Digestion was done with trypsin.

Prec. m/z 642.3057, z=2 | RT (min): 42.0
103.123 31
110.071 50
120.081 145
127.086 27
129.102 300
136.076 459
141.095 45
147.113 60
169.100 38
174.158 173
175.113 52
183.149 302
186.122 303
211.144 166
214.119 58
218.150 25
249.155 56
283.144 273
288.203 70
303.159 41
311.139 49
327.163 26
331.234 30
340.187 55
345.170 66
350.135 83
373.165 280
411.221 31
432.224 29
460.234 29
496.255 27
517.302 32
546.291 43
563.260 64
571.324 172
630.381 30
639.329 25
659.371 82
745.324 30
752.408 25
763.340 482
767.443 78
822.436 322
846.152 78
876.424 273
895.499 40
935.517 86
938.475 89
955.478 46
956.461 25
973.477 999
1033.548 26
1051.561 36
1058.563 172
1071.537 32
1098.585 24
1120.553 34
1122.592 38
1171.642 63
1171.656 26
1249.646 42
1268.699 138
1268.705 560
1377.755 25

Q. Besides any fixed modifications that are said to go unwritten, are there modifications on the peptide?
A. No modification to report.

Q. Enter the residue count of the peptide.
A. Residue count: 10.

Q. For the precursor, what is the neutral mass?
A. M = (m/z − 1.00728) × 2 = 1282.597 Da.

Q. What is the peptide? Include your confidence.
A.
1) YFPLEAMQER - secure

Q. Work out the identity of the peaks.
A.
973.477	y8
763.340	y6
136.076	imm Y
183.149	internal PL-CO
373.165	y6-H2O^2
876.424	y7
283.144	a2
211.144	internal PL
120.081	imm F
563.260	y4
340.187	internal PLE
311.139	b2
1120.553	y9
411.221	internal PLEA
745.324	y6-H2O
432.224	y3

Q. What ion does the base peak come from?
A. The ion y8 accounts for m/z 973.477: the last 8 residues (PLEAMQER), charge 1+.

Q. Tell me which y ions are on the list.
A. y3, y4, y6, y7, y8 and y9.

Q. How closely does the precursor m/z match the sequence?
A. Theoretical m/z 642.3081; mass error -3.7 ppm.